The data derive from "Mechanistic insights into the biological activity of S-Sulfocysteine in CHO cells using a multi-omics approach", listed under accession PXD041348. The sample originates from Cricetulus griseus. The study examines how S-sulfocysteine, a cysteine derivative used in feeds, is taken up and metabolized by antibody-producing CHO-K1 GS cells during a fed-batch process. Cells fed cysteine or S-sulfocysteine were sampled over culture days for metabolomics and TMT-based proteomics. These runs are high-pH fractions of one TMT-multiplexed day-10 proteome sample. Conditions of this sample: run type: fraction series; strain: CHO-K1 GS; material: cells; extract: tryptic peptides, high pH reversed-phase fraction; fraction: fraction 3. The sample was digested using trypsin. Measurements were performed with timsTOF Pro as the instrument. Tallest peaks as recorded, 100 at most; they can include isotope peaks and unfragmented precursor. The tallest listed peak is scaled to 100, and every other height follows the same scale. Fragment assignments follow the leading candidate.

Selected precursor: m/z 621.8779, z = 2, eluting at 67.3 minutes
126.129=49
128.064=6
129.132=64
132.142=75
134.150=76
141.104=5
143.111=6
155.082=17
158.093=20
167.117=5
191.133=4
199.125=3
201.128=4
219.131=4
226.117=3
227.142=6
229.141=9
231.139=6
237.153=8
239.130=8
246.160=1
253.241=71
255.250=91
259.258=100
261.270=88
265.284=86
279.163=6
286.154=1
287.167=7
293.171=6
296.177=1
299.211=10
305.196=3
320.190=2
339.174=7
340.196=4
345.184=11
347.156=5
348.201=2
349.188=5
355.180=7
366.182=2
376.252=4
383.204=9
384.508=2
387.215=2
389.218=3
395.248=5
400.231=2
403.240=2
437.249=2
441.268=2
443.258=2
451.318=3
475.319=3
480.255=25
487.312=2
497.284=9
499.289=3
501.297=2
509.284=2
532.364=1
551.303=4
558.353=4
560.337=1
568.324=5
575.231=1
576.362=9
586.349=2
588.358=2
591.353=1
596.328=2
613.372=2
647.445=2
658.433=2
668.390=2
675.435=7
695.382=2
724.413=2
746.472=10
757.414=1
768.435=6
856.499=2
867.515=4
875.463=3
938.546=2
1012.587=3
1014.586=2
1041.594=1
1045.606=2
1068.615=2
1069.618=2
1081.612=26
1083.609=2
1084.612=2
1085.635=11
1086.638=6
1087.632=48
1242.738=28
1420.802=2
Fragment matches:
y(2) +AR: 246.160
y(4) +PG: 400.231
y(5) +P: 497.284
y(6) +A: 568.324
y(8) +TV: 768.435
y(9) +V: 867.515
b(1) +[TMTpro]-A: 376.252
b(2) +V: 475.319
b(3) +T: 576.362
b(4) +V: 675.435
b(5) +A: 746.472
y(1)-NH3: 158.093
y(3)-NH3: 286.154
y(4)-NH3: 383.204
y(5)-NH3: 480.255
y(6)-NH3: 551.303
b(3)-H2O: 558.353
a(4): 647.445
precursor-NH3(2+): 613.372
reporter: 126.129
reporter: 129.132
reporter: 132.142
reporter: 134.150
First choice: [TMTpro]-AVTVAPPGAR, probable, 85%; or anything else, outside chance, 15%
Formula: C49[13C]7H96N14[15N]2O15
Bond coverage: 7 of 9
Measured neutral mass: 1241.741 Da
Cleavage: one end was not made by the enzyme
Residues whose order the peaks leave open: P7-G8, A9-R10